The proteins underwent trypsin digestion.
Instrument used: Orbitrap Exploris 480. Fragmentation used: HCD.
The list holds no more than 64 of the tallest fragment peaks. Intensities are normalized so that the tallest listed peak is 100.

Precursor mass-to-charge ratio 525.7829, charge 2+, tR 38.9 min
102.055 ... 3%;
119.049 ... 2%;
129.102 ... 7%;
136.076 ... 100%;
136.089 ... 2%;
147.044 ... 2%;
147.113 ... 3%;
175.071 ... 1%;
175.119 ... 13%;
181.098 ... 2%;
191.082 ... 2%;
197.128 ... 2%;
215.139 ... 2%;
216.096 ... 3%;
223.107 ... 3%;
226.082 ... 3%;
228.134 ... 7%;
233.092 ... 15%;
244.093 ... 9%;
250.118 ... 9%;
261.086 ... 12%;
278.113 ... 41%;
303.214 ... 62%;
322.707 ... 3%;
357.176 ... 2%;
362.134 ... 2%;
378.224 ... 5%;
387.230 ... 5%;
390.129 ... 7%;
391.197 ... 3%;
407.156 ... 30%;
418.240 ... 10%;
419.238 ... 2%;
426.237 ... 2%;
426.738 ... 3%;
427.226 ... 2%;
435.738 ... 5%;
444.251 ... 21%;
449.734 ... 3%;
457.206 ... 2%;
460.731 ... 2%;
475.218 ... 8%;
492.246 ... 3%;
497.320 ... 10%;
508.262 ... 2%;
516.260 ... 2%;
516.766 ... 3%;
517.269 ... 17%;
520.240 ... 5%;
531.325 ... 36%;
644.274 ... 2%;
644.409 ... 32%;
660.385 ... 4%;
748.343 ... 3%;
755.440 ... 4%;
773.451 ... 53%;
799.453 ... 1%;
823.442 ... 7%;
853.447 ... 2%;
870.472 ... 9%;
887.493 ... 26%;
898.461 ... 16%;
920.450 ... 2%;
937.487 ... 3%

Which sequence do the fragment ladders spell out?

A precursor at m/z 525.7829 with charge 2+ means a neutral mass of 1049.551 Da.

y series | from C-terminus | start H2O + H+ (19.018):
y1 175.119: +156.101 = R
y2 303.214: +128.095 = K
y3 418.240: +115.026 = D
y4 531.325: +113.085 = L/I
y5 644.409: +113.084 = L/I
y6 773.451: +129.042 = E
y7 887.493: +114.042 = N
The whole peptide (MH+) lies 163.07 above the last y ion, matching Y

b ladder, read from the N-terminal end, beginning with a proton (1.007):
b2 278.113: +277.106 = a gap consistent with N + Y
b3 407.156: +129.043 = E
b4 520.240: +113.084 = L/I
b6 748.343: +228.103 = a gap consistent with D + L/I, or E + V, or M + P, or N + N
MH+ - H2O - last b ion: 284.20 = a gap consistent with K + R

The peptide comes out as YNEILDKR, calculated mass 1049.551 Da. The masses do not tell L from I, so that choice is not read from the ladders.

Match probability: 99%
Peak annotations: Imm-E at 102.055, Imm-Y at 136.076, y1 at 175.119, int(NE-CO) at 216.096, int(NE-H2O) at 226.082, int(NE) at 244.093, a2 at 250.118, b2-NH3 at 261.086, b2 at 278.113, y2 at 303.214, y5(2+) at 322.707, int(NEI) at 357.176, y6-H2O(2+) at 378.224, y6(2+) at 387.230, b3-NH3 at 390.129, b3 at 407.156, y3 at 418.240, y7-NH3(2+) at 435.738, y7(2+) at 444.251, a4 at 492.246, precursor-NH3(2+) at 517.269, b4 at 520.240, y4 at 531.325, y5 at 644.409, b6 at 748.343, y6-H2O at 755.440, y6 at 773.451, y7-NH3 at 870.472, y7 at 887.493
Looks chimeric with: INYYPPRK (2+, m/z 525.79): y1 at 147.113, b2 at 228.134, b3 at 391.197, y4 at 497.320, y5 at 660.385, y6 at 823.442, y7 at 937.487